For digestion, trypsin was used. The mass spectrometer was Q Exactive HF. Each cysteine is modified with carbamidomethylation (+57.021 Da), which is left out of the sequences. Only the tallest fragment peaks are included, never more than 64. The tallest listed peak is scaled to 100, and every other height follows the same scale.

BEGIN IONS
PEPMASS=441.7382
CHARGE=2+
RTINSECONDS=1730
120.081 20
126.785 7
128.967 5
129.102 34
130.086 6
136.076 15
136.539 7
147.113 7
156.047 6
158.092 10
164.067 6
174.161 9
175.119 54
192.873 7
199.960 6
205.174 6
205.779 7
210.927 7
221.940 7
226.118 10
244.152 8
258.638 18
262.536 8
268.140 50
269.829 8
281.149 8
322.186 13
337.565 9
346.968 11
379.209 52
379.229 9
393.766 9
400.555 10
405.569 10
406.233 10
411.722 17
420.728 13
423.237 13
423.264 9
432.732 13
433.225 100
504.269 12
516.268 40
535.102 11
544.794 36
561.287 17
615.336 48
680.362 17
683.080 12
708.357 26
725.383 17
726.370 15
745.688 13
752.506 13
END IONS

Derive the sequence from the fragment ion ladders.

Converting the precursor at m/z 441.7382 (2+) to neutral mass gives 881.462 Da.

Reading the y ions from the C-terminus, with water plus a proton (19.018) as the start:
y1 175.119: +156.101 = R
y2 322.186: +147.067 = F
y3 379.209: +57.023 = G
y4 516.268: +137.059 = H
y5 615.336: +99.068 = V
From the last y ion up to MH+: 267.13 = unidentified residues

Reading the b ions from the N-terminus, with a proton (1.007) as the start:
b ion 268.140: +267.133 = unidentified residues
b ion 504.269: +236.129 = a gap that may be H + V (this step gives no order)
b ion 561.287: +57.018 = G
b ion 708.357: +147.070 = F
From the last b ion to the whole peptide (MH+, less water): 156.10 = R

These steps get as far as [267.133]VHGFR, leaving the gaps open.

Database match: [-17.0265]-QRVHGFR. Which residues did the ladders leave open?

- [-17.0265]-QR: calculated 267.133, observed 267.133
The whole peptide comes to 881.462 Da, against 881.462 measured.

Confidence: confident, 99%
Matched peaks: F immonium at 120.081; y1-NH3 at 158.092; y1 at 175.119; y4²⁺ at 258.638; b2 at 268.140; b5²⁺ at 281.149; y2 at 322.186; y3 at 379.209; p-H2O²⁺ at 432.732; p-NH3²⁺ at 433.225; b4 at 504.269; y4 at 516.268; b5 at 561.287; y5 at 615.336; a6 at 680.362; b6 at 708.357